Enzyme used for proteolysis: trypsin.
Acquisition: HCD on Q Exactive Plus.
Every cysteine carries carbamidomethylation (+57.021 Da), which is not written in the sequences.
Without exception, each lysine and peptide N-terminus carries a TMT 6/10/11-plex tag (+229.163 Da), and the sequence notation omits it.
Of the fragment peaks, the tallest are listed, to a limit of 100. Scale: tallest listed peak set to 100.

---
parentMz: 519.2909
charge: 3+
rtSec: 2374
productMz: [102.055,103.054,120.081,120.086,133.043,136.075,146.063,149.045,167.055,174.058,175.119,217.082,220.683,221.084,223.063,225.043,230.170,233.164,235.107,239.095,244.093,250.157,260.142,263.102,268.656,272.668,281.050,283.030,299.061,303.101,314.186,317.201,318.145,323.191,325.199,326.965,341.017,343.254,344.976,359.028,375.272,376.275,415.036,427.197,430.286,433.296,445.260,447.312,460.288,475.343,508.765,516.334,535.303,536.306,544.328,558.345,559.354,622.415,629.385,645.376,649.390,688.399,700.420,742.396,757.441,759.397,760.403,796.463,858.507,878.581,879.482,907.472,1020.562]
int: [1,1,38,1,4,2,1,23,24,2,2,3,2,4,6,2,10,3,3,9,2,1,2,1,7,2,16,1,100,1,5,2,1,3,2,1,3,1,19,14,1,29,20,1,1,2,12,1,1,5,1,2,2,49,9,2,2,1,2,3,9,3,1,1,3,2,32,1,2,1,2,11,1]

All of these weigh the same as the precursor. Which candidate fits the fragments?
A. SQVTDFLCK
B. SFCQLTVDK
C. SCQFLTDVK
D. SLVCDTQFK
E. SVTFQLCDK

A, peptide SQVTDFLCK.

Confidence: very high, 99%
Peak identities:
120.081 immonium F
133.043 immonium C(cam)
230.170 cleaved tag
260.142 y2-NH3 2+
268.656 y2 2+
317.201 b1
325.199 y3 2+
376.275 y1
445.260 b2
516.334 a3
536.306 y2
544.328 b3
645.376 b4
649.390 y3
742.396 b5-H2O
760.403 b5
796.463 y4
879.482 a6
907.472 b6
1020.562 b7